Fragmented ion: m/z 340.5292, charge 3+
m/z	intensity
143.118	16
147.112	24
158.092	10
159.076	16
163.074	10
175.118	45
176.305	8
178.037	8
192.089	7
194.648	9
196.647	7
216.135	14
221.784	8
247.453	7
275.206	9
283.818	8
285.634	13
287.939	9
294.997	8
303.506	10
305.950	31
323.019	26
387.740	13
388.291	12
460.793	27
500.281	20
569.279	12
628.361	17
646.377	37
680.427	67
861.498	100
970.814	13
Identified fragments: {"147.11": "y1 +K", "275.21": "y2 +K", "388.29": "y3 +L", "194.65": "y3^2", "646.38": "y5 +EE", "387.74": "y6^2 +K", "861.50": "y7 +S", "159.08": "b2 +SA", "628.36": "y5-18"}
Peptide: SASKEELKK
Certainty: almost certain
Formula: C43H78N12O16
Error: -0.1 ppm
Explained intensity: 38%
Backbone bonds with an ion: 6 of 8
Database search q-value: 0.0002
From protein: Myosin light chain kinase, smooth muscle (MYLK, Q15746)
Neutral mass: 1018.566 Da
Order taken from the database: S1-A2

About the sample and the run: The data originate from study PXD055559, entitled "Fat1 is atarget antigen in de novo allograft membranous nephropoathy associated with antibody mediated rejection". This sample is of Homo sapiens origin. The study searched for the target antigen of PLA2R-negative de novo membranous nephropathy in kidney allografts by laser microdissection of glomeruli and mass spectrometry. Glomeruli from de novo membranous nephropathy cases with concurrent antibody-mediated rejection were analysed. Sample conditions: material: kidney allograft glomeruli (laser-microdissected, FFPE). Digestion: trypsin. The mass spectrometer was Q Exactive.